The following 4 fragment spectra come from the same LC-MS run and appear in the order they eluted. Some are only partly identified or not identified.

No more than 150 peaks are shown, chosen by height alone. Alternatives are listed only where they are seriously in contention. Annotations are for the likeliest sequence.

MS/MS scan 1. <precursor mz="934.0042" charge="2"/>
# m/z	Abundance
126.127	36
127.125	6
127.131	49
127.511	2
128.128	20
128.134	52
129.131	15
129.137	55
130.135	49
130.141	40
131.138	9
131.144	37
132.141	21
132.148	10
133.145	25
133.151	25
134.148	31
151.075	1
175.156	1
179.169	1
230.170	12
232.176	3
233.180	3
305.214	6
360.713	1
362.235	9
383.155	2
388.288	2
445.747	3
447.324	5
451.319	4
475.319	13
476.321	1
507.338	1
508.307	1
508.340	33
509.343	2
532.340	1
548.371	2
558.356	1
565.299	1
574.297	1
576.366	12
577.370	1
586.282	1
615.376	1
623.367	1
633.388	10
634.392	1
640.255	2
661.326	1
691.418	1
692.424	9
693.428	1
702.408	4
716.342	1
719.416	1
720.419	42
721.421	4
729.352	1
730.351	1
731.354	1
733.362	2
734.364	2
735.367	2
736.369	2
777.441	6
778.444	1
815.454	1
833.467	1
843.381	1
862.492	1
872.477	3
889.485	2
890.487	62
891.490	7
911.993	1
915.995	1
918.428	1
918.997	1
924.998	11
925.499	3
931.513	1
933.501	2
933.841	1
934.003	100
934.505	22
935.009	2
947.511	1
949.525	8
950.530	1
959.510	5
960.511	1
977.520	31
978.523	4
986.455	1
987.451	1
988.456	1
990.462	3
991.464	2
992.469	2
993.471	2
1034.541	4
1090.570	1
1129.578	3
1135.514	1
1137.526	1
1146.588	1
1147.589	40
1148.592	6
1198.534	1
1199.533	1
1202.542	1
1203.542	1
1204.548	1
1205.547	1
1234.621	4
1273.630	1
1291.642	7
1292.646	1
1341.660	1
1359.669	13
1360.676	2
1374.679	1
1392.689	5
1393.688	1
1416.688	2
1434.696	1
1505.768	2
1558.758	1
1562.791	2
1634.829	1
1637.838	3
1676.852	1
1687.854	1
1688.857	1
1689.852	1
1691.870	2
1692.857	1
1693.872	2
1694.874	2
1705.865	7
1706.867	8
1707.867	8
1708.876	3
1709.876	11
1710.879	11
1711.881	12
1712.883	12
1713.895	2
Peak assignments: y1 = 451.319, y2 = 508.340, y3 = 623.367, y5 = 777.441, y8 = 1034.541, y9^2 = 574.297, y10 = 1234.621, y11 = 1291.642, y12 = 1392.689, y13 = 1505.768, b1 = 362.235, b2 = 475.319, b3 = 576.366, b4 = 633.388, b5 = 720.419, b6 = 833.467, b7 = 890.487, b8 = 977.520, b9 = 1090.570, b10 = 1147.589, b12 = 1359.669, b13 = 1416.688, y11-H2O = 1273.630, y12-H2O = 1374.679, b3-H2O = 558.356, b4-H2O = 615.376, b5-H2O = 702.408, b6-H2O = 815.454, b7-H2O = 872.477, b8-H2O = 959.510, b10-H2O = 1129.578, b12-H2O = 1341.660, a2 = 447.324, a3 = 548.371, a5 = 692.424, a7 = 862.492, a8 = 949.525, p-H2O^2 = 924.998, p^2 = 934.003, internal P(ox)GPD = 383.155, cleaved tag = 305.214, reporter = 126.127, reporter = 127.125, reporter = 127.131, reporter = 128.128, reporter = 128.134, reporter = 129.131, reporter = 129.137, reporter = 130.135, reporter = 130.141, reporter = 131.138, reporter = 131.144, reporter = 132.141, reporter = 132.148, reporter = 133.145, reporter = 133.151, reporter = 134.148, b2 iso1 = 476.321, y2 iso1 = 509.343, b3 iso1 = 577.370, b4 iso1 = 634.392, a5 iso1 = 693.428, b5 iso1 = 721.421, y5 iso1 = 778.444, b7 iso1 = 891.490, p-H2O^2 iso1 = 925.499, p^2 iso1 = 934.505, p^2 iso2 = 935.009, a8 iso1 = 950.530, b8-H2O iso1 = 960.511, b8 iso1 = 978.523, b10 iso1 = 1148.592, y11 iso1 = 1292.646, b12 iso1 = 1360.676, y12 iso1 = 1393.688
Best candidate: (tmtpro)-GLTGSP(ox)GSP(ox)GPDGK(tmtpro) (prob. 0.75) / anything else (prob. 0.25)

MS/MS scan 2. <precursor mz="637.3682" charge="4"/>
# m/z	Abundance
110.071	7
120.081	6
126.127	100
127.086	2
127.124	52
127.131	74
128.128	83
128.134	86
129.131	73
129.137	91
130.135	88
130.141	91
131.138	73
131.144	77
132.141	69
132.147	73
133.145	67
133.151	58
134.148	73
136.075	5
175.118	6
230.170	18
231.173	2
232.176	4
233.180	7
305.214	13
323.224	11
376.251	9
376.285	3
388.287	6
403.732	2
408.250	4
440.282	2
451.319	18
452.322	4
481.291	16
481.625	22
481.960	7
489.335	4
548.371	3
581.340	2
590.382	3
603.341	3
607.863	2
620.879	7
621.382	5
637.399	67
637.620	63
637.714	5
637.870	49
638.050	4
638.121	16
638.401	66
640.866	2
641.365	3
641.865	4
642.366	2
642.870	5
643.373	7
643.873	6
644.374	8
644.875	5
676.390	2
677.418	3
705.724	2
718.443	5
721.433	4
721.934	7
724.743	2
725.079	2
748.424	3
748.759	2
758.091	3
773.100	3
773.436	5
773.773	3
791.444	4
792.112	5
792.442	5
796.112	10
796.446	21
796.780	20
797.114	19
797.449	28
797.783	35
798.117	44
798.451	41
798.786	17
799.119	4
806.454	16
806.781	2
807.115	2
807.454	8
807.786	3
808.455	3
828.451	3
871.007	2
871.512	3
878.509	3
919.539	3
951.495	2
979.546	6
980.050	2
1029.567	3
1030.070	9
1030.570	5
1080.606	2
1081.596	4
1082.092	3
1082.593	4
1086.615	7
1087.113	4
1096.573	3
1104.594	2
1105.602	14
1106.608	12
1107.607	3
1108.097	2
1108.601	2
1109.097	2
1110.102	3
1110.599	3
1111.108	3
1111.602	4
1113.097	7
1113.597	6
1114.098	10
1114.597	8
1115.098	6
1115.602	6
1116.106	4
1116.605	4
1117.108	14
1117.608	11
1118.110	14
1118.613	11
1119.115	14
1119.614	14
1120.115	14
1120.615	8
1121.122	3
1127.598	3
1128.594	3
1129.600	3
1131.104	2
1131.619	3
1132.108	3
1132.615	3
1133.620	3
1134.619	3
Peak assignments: y1 = 451.319, y5^2 = 607.863, y7^2 = 721.433, y7^3 = 481.291, y10^2 = 871.007, y13^2 = 1029.567, b1 = 376.251, b2 = 489.335, b3 = 590.382, b4 = 677.418, b5 = 806.454, b6 = 919.539, b8 = 1105.602, cleaved tag = 305.214, reporter = 126.127, reporter = 127.124, reporter = 127.131, reporter = 128.128, reporter = 128.134, reporter = 129.131, reporter = 129.137, reporter = 130.135, reporter = 130.141, reporter = 131.138, reporter = 131.144, reporter = 132.141, reporter = 132.147, reporter = 133.145, reporter = 133.151, reporter = 134.148, y1 iso1 = 452.322, y7^3 iso1 = 481.625, y7^3 iso2 = 481.960, b5 iso1 = 807.454, b5 iso2 = 808.455, y10^2 iso1 = 871.512, b8 iso1 = 1106.608, b8 iso2 = 1107.607, b8 iso3 = 1108.601
Best candidate: (tmtpro)-ALTSELAN(deam)ARDESK(tmtpro)K(tmtpro) (prob. 0.99)
Modified residues: a TMTpro tag on the N-terminus, deamidation on N8, a TMTpro tag on K14 and a TMTpro tag on K15; Intensity explained: 59%; Bonds covered: 9 of 14; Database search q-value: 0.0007; From protein: Moesin (MSN, P26038)

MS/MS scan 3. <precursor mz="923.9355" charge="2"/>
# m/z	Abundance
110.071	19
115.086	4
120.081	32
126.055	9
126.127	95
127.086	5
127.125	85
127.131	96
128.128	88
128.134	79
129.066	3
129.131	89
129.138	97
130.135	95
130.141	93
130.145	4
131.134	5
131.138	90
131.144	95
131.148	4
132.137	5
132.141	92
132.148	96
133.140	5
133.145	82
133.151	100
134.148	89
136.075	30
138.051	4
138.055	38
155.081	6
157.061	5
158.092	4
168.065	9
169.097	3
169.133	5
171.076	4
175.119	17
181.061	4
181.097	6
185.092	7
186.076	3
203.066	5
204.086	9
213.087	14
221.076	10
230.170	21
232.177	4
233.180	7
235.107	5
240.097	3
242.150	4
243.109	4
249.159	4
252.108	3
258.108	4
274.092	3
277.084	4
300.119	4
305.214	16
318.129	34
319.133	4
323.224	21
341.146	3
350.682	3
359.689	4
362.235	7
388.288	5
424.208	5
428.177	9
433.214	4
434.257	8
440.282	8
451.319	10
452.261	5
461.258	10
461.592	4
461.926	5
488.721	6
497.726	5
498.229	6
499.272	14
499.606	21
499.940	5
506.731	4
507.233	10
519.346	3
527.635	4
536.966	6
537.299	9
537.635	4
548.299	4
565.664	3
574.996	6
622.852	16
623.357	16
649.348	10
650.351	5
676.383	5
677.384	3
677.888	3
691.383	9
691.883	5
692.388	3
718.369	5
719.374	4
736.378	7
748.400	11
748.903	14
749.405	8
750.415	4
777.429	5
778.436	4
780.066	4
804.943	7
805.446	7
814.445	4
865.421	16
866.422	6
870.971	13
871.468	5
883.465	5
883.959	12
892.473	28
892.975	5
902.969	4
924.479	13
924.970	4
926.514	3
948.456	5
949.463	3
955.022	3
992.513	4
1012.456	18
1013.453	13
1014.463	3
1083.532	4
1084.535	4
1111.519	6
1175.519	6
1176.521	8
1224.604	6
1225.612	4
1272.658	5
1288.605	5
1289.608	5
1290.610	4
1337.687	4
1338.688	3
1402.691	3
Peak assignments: y2 = 221.076, y3 = 318.129, b1 = 362.235, b3 = 548.299, b4 = 649.348, b5 = 736.378, b6 = 865.421, b7 = 1012.456, b8 = 1175.519, b9 = 1288.605, y2-H2O = 203.066, y3-H2O = 300.119, y4-H2O = 428.177, b5-H2O = 718.369, b7-CH4SO = 948.456, b8-CH4SO = 1111.519, b9-CH4SO = 1224.604, b10-CH4SO = 1337.687, internal QPD = 341.146, imm(Y) = 136.075, cleaved tag = 305.214, reporter = 126.127, reporter = 127.125, reporter = 127.131, reporter = 128.128, reporter = 128.134, reporter = 129.131, reporter = 129.138, reporter = 130.135, reporter = 130.141, reporter = 130.145, reporter = 131.134, reporter = 131.138, reporter = 131.144, reporter = 131.148, reporter = 132.137, reporter = 132.141, reporter = 132.148, reporter = 133.140, reporter = 133.145, reporter = 133.151, reporter = 134.148, y3 iso1 = 319.133, b4 iso1 = 650.351, b5-H2O iso1 = 719.374, b6 iso1 = 866.422, b7-CH4SO iso1 = 949.463, b7 iso1 = 1013.453, b7 iso2 = 1014.463, b8 iso1 = 1176.521, b9-CH4SO iso1 = 1225.612, b9 iso1 = 1289.608, b9 iso2 = 1290.610, b10-CH4SO iso1 = 1338.688
Best candidate: (tmtpro)-GGETSEM(ox)YLIQPDS (prob. 0.99)
Modified residues: a TMTpro tag on the N-terminus and oxidation on M7; Intensity explained: 71%; Bonds covered: 10 of 13; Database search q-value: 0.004; From protein: Fibrinogen beta chain (FGB, P02675); Peptide ends: one end was not made by the enzyme

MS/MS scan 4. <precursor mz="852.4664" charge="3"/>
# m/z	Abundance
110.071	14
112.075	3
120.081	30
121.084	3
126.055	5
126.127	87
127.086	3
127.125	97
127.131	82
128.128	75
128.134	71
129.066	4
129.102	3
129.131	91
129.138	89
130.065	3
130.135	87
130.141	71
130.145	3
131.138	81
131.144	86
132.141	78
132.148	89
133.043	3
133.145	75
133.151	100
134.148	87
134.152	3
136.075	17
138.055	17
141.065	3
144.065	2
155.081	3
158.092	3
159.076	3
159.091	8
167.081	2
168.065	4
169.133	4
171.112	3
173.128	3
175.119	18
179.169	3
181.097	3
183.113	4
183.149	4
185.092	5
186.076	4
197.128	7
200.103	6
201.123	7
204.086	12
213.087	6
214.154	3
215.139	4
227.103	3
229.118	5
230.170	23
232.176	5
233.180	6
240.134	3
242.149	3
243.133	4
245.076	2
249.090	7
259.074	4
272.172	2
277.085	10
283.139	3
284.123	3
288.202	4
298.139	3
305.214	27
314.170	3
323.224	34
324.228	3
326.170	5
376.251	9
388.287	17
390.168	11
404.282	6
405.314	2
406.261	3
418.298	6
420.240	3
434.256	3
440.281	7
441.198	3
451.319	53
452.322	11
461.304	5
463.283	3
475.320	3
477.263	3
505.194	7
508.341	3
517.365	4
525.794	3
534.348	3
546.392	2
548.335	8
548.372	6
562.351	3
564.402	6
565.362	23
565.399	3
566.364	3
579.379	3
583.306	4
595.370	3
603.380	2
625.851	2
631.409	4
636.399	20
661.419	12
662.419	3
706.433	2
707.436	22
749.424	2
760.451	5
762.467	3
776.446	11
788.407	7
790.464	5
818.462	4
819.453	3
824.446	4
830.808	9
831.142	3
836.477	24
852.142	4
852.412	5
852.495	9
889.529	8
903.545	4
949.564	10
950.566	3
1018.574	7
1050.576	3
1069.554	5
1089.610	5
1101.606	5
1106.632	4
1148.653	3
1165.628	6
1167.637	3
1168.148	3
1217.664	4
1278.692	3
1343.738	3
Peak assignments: y1 = 451.319, y2 = 565.362, y3 = 636.399, y4 = 707.436, y5 = 836.477, y6 = 949.564, y8 = 1148.653, b2 = 277.085, b3 = 390.168, b4 = 505.194, b6 = 1050.576, b6^2 = 525.794, b7^2 = 583.306, b8 = 1278.692, y2-NH3 = 548.335, y5-H2O = 818.462, y5-NH3 = 819.453, b2-CH4SO = 213.087, b2-H2O = 259.074, b3-CH4SO = 326.170, b4-CH4SO = 441.198, b7-CH4SO = 1101.606, b9-CH4SO = 1343.738, a2 = 249.090, internal LEA = 314.170, internal DLK(tmtpro) = 661.419, internal DLK(tmtpro)D = 776.446, internal K(tmtpro)DLE = 790.464, cleaved tag = 305.214, reporter = 126.127, reporter = 127.125, reporter = 127.131, reporter = 128.128, reporter = 128.134, reporter = 129.131, reporter = 129.138, reporter = 130.135, reporter = 130.141, reporter = 130.145, reporter = 131.138, reporter = 131.144, reporter = 132.141, reporter = 132.148, reporter = 133.145, reporter = 133.151, reporter = 134.148, reporter = 134.152, y1 iso1 = 452.322, y2 iso1 = 566.364, internal DLK(tmtpro) iso1 = 662.419, y6 iso1 = 950.566
Best candidate: M(ox)EIDLK(tmtpro)DLEAQIEAANK(tmtpro) (prob. 0.99)
Modified residues: oxidation on M1, a TMTpro tag on K6 and a TMTpro tag on K17; Intensity explained: 75%; Bonds covered: 13 of 16; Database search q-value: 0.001; From protein: Myosin-10 (MYH10, P35580)

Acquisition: Sample origin: Homo sapiens. The proteins had been digested by trypsin. Measured on Orbitrap Exploris 480 (HCD).